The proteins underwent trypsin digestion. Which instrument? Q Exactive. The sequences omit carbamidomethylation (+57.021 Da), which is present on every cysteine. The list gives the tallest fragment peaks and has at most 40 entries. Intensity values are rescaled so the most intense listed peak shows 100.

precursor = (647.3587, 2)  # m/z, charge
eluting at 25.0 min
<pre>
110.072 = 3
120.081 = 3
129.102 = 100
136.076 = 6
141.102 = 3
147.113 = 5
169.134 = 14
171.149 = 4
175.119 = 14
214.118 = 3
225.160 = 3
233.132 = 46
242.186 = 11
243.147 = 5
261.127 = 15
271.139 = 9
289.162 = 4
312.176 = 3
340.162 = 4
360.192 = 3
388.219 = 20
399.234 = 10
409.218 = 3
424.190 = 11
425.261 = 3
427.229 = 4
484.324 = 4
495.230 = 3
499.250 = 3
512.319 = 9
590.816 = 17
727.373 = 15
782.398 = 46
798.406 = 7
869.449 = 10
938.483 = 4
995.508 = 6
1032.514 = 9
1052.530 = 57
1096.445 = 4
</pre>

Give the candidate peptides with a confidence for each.
#1 LKGGGVPMEIHR: confident, 99%

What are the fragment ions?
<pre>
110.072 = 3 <immonium H>
120.081 = 3 <?>
129.102 = 100 <?>
136.076 = 6 <?>
141.102 = 3 <?>
147.113 = 5 <?>
169.134 = 14 <?>
171.149 = 4 <?>
175.119 = 14 <y1>
214.118 = 3 <int(GGV)>
225.160 = 3 <b2-NH3>
233.132 = 46 <?>
242.186 = 11 <b2>
243.147 = 5 <int(KGG)>
261.127 = 15 <?>
271.139 = 9 <int(GGGV)>
289.162 = 4 <?>
312.176 = 3 <y2>
340.162 = 4 <?>
360.192 = 3 <?>
388.219 = 20 <?>
399.234 = 10 <?>
409.218 = 3 <?>
424.190 = 11 <?>
425.261 = 3 <y3>
427.229 = 4 <?>
484.324 = 4 <a6>
495.230 = 3 <?>
499.250 = 3 <?>
512.319 = 9 <b6>
590.816 = 17 <y11(2+)>
727.373 = 15 <?>
782.398 = 46 <y6>
798.406 = 7 <?>
869.449 = 10 <b9>
938.483 = 4 <y8>
995.508 = 6 <y9>
1032.514 = 9 <?>
1052.530 = 57 <y10>
1096.445 = 4 <?>
</pre>
Probable second peptide in the scan: M(+15.99)IYAAPNQPGSK (2+, m/z 646.82): y1 147.113, b2 261.127, y4 388.219, b3 424.190, b4 495.230, y7 727.373, y8 798.406, y10 1032.514